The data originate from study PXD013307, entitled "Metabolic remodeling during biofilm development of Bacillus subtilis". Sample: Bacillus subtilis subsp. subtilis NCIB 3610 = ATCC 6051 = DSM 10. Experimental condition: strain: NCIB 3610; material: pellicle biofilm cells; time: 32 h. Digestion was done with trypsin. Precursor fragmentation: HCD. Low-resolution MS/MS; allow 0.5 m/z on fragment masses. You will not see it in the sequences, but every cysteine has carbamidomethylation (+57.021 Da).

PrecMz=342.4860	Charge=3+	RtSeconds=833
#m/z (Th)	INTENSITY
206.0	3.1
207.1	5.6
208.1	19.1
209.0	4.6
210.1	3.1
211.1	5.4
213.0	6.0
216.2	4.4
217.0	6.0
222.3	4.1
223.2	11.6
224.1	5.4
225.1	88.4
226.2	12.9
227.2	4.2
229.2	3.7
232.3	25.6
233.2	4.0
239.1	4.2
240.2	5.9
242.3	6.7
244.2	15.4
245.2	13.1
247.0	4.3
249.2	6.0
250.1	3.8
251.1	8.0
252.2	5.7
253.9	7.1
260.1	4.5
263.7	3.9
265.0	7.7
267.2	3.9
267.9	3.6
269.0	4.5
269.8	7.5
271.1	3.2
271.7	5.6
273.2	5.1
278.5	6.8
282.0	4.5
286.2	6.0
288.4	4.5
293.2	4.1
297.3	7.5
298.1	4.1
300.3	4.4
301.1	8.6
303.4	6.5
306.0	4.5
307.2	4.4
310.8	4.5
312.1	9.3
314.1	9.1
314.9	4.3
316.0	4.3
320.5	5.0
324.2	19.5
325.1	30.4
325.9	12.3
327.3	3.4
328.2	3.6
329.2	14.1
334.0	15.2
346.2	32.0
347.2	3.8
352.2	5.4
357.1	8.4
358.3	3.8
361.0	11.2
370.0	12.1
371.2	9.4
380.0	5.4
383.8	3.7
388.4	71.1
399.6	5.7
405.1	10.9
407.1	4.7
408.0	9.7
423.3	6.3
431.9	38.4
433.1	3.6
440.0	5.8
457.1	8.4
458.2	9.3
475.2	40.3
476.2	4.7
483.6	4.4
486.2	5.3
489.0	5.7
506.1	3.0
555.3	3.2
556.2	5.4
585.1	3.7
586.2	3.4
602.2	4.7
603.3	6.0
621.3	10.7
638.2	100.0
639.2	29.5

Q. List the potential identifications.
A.
#1 YSHYENGR 99%

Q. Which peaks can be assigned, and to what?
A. 232.3: y2, 346.2: y3, 475.2: y4, 638.2: y5, 431.9: y7++, 251.1: b2, 329.2: y3-NH3, 223.2: a2, 388.4: y6++ or b3, 476.2: y4 isotope, 639.2: y5 isotope

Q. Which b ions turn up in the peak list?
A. b2.

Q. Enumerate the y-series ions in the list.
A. y2, y3, y4, y5 and y7.

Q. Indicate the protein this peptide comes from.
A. HTH-type transcriptional regulator Xre (xre, P23789), residues 29 to 36.

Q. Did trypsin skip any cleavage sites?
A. No.